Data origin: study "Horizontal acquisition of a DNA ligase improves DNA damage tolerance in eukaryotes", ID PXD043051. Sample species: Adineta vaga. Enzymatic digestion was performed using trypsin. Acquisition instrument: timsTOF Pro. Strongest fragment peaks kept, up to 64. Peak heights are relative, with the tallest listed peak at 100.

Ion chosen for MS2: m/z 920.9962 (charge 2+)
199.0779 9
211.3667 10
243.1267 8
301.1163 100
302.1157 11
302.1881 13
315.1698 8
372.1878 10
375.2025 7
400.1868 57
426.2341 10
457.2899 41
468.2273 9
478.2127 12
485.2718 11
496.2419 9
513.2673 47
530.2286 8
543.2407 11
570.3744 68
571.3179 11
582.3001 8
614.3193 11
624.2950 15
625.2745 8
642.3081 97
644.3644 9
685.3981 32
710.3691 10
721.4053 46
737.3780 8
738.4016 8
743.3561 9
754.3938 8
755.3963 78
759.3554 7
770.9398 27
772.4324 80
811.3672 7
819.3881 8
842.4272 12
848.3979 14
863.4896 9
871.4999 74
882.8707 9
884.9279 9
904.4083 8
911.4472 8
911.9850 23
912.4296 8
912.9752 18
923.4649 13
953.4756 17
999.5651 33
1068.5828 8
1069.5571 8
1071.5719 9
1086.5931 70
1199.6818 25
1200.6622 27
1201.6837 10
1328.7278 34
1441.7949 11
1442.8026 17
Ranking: {"DGQVIELSQVSDIRPGK": "98%"}
Mods: none; Formula: C78H133N23O28; Calculated mass: 1839.9690 Da; Cleavages seen: 12 of 16; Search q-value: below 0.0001; Neutral mass: 1839.978 Da; Residues the ladder does not order: G2-Q3, R14-K17
What each peak is: 457.2899 y4+, 570.3744 y5+ +I, 685.3981 y6+ +D, 772.4324 y7+ +S, 871.4999 y8+ +V, 999.5651 y9+ +Q, 1086.5931 y10+ +S, 1199.6818 y11+ +L, 1328.7278 y12+ +E, 1441.7949 y13+ +I, 721.4053 y13++, 770.9398 y14++ +V, 863.4896 y16++ +GQ, 301.1163 b3+ +DGQ, 400.1868 b4+ +V, 513.2673 b5+ +I, 642.3081 b6+ +E, 755.3963 b7+ +L, 842.4272 b8+ +S, 1069.5571 b10+ +QV, 1068.5828 y10-H2O+, 496.2419 b5-NH3+, 624.2950 b6-H2O+, 625.2745 b6-NH3+, 737.3780 b7-H2O+, 953.4756 b9-NH3+, 372.1878 a4+, 485.2718 a5+, 614.3193 a6+, 911.9850 p-H2O++, 315.1698 int SQV, 1442.8026 y13+ 13C